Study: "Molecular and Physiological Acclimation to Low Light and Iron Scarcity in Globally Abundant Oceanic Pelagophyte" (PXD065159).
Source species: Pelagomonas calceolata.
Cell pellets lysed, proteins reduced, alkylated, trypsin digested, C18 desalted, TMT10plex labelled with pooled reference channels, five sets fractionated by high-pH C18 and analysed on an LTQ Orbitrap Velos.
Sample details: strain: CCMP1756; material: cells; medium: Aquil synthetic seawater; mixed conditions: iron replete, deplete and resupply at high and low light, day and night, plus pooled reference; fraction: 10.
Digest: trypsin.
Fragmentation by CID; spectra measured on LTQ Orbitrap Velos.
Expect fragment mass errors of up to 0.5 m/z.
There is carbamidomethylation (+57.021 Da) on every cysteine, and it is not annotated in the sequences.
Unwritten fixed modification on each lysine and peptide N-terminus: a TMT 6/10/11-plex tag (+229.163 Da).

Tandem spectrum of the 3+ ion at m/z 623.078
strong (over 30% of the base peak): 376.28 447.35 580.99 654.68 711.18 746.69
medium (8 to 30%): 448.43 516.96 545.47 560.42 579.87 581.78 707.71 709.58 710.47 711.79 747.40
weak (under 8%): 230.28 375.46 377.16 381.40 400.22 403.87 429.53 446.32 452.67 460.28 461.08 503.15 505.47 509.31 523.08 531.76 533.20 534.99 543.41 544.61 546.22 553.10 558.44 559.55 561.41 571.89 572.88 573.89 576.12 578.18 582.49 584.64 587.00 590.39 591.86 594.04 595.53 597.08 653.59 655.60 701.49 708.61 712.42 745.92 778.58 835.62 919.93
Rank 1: AVPIVPIIGAFLAK
Est. probability: 99%
Mods: only the fixed ones
Chemical formula: C86[13C]8H157N17[15N]2O19
Share of listed intensity explained: 70%
Protein: Uncharacterized protein (PECAL_5P23020, A0A8J2X6D5)
Position in protein: 29-42
Species: Pelagomonas calceolata
Observed mass: 1866.212 Da
Termini: one end was not made by the enzyme
Order taken from the database: A1-V2, P3-V5, P6-I8
Fragment annotation: 376.28: y1, 377.16: y1 13C, 400.22: b2, 447.35: y2, 448.43: y2 13C, 516.96: b8 2+, 543.41: y3-NH3, 545.47: b9 2+, 560.42: y3, 561.41: y3 13C, 579.87: y9 2+, 580.99: b10 2+, 654.68: b11 2+, 709.58: b5, 711.18: b12 2+, 746.69: b13 2+, 778.58: y5, 835.62: y6